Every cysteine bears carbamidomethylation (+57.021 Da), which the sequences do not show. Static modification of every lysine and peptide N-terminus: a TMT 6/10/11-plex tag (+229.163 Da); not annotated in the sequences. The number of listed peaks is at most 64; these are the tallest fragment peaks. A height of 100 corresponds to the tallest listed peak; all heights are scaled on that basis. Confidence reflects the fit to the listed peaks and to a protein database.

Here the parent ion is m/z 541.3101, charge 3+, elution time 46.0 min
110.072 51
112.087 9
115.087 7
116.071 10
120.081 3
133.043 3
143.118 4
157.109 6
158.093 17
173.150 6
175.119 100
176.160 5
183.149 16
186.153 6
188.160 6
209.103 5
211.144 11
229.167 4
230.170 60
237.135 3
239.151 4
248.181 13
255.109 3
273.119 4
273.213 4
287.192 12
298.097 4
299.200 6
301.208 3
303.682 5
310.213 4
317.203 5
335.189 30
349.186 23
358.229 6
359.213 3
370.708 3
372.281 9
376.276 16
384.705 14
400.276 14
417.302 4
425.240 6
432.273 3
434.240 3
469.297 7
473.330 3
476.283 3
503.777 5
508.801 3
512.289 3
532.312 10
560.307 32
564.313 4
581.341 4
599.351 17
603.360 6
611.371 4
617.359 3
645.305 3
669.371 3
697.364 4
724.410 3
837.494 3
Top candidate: GLCHAVRPIVDR [99%]
Elemental formula: C67[13C]4H121N22[15N]O18S
Calculated monoisotopic mass: 1620.9085 Da
Intensity explained: 70%
Bond coverage: 9 of 11
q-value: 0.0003
Ions assigned:
110.072 51 imm H
112.087 9 imm R-NH3
115.087 7 unassigned
116.071 10 unassigned
120.081 3 unassigned
133.043 3 imm C(cam)
143.118 4 unassigned
157.109 6 y1-H2O+
158.093 17 y1-NH3+
173.150 6 unassigned
175.119 100 y1+
176.160 5 unassigned
183.149 16 int PI-CO
186.153 6 unassigned
188.160 6 unassigned
209.103 5 int HA
211.144 11 int PI
229.167 4 unassigned
230.170 60 cleaved tag
237.135 3 unassigned
239.151 4 unassigned
248.181 13 unassigned
255.109 3 unassigned
273.119 4 y2-NH3+
273.213 4 unassigned
287.192 12 b1+
298.097 4 int CH
299.200 6 unassigned
301.208 3 unassigned
303.682 5 unassigned
310.213 4 int PIV
317.203 5 unassigned
335.189 30 unassigned
349.186 23 b4++
358.229 6 unassigned
359.213 3 unassigned
370.708 3 unassigned
372.281 9 a2+
376.276 16 unassigned
384.705 14 b5++
400.276 14 b2+
417.302 4 unassigned
425.240 6 int PIVD
432.273 3 unassigned
434.240 3 b6++
469.297 7 unassigned
473.330 3 unassigned
476.283 3 unassigned
503.777 5 b7-NH3++
508.801 3 unassigned
512.289 3 b7++
532.312 10 a3+
560.307 32 b3+
564.313 4 unassigned
581.341 4 y5-H2O+
599.351 17 y5+
603.360 6 unassigned
611.371 4 unassigned
617.359 3 b9++
645.305 3 unassigned
669.371 3 a4+
697.364 4 b4+
724.410 3 b11++
837.494 3 y7-NH3+

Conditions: Species sampled: Emiliania huxleyi. Digestion enzyme: trypsin. Measured on Q Exactive HF (HCD).